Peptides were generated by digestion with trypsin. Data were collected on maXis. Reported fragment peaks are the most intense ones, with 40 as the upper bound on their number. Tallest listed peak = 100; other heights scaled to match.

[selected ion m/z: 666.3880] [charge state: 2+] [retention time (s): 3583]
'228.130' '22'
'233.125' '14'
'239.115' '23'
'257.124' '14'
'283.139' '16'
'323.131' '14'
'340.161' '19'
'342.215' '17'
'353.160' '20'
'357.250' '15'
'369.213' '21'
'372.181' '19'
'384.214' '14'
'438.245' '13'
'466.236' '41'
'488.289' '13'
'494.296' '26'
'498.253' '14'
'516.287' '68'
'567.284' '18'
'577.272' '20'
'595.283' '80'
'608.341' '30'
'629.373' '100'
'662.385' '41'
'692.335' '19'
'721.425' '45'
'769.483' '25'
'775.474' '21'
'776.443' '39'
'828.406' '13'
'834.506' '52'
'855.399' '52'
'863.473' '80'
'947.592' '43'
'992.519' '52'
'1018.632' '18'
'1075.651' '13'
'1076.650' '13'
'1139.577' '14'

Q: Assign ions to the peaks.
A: 494.296: y4 | 608.341: y5 | 721.425: y6 | 834.506: y7 | 947.592: y8 | 1018.632: y9 | 1075.651: y10 | 257.124: b3 | 239.115: b3-18 | 488.289: internal LLNF | 1076.650: y10 M+1

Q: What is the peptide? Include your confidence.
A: AGQGALLLNFLSK
Match probability: 99%
Other possibilities: nothing close
Likely interfering peptide: THNLEPYFESFINNLR (3+, m/z 665.33): 353.160: b3 | 516.287: y4 | 595.283: b5 | 629.373: y5 | 692.335: b6 | 776.443: y6 | 855.399: b7 | 863.473: y7 | 992.519: y8